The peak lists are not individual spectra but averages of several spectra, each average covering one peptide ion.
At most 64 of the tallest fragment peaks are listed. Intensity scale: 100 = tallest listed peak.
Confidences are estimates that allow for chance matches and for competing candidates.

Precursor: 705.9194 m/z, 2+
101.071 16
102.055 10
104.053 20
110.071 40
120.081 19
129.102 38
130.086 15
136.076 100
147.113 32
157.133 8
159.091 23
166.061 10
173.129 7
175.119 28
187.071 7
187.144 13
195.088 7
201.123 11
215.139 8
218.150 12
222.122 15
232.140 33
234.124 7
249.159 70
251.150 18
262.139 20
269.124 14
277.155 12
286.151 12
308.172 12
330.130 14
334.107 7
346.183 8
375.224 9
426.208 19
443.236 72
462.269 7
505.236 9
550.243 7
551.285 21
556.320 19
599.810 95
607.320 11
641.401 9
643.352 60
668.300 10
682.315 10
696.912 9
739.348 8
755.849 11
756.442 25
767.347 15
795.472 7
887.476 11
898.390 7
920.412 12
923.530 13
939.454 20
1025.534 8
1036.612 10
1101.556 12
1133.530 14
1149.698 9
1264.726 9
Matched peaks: y1 (147.113), y2 (262.139), y3 (375.224), y11²⁺ (641.401), b2 (286.151), b7 (795.472), b8 (923.530), b8²⁺ (462.269), b9 (1036.612), b10 (1149.698), b11 (1264.726), y1-H2O (129.102), y1-NH3 (130.086), b2-NH3 (269.124), a1 (102.055), precursor-H2O²⁺ (696.912), imm(Q) (101.071)
Call: ERPVLTVQLLDK [very strong, 99%]
Formula: C63H111N17O19
Theoretical neutral mass: 1409.8242 Da
Bonds covered: 7 of 11
Source protein: Probable HTH-type transcriptional regulator YhaJ (yhaJ, P67660)
Residues: 208-219

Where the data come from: The analysed material came from Escherichia coli. Precursor fragmentation: HCD.